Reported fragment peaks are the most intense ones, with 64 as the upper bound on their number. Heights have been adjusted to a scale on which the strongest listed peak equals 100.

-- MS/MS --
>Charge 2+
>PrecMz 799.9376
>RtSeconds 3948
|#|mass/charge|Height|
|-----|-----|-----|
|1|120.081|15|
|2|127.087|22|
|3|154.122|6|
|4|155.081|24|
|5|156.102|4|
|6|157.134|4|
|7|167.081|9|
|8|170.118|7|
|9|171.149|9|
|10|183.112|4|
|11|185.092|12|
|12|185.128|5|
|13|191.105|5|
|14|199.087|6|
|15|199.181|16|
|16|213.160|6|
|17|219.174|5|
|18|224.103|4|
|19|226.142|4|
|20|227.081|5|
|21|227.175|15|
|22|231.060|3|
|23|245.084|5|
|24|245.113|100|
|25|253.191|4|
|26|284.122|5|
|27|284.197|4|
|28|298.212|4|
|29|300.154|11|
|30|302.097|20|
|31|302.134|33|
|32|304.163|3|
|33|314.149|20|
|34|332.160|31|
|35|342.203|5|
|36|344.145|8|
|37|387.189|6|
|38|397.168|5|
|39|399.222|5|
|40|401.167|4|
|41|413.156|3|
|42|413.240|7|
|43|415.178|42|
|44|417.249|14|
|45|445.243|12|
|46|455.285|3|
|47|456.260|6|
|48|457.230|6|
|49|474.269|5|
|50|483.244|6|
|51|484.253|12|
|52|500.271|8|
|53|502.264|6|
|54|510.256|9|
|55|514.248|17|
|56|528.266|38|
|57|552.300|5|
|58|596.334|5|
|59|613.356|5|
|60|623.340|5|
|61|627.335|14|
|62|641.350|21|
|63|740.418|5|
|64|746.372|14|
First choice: ILIDDAIVPSFLGPE
Conf.: fairly high
Alternative assignments: none
Elemental formula: C75H119N15O23 | Calculated mass: 1597.8603 Da | Mass error: +0.2 ppm | Intensity explained: 56% | Measured neutral mass: 1597.861 Da | Specificity: one end was not made by the enzyme | Order not shown by the fragments: I3-D4, D5-A6, I7-V8, P9-L12, P14-E15
Labelled peaks: 120.08 -> imm F; 199.18 -> a2; 227.18 -> b2; 245.11 -> y2; 284.12 -> y3-H2O; 284.20 -> internal-AIV; 300.15 -> internal-DAI; 302.10 -> internal-DDA; 302.13 -> y3; 314.15 -> internal-PSF-H2O; 332.16 -> internal-PSF; 342.20 -> internal-LID; 344.15 -> internal-IDD; 399.22 -> internal-DAIV; 415.18 -> internal-IDDA; 445.24 -> internal-PSFL; 455.29 -> b4; 457.23 -> internal-LIDD; 502.26 -> internal-PSFLG; 552.30 -> b5-H2O; 613.36 -> a6; 623.34 -> b6-H2O; 641.35 -> b6; 746.37 -> y7

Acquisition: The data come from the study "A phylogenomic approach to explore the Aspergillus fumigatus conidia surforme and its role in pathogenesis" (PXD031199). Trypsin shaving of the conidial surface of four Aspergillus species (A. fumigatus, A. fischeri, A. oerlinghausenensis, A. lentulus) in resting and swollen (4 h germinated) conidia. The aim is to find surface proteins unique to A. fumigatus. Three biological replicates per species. Conditions of this sample: material: conidial surface peptides (trypsin shaving); medium: potato dextrose agar. Protein digestion was performed with trypsin. Tandem mass spectra were obtained on Q Exactive HF.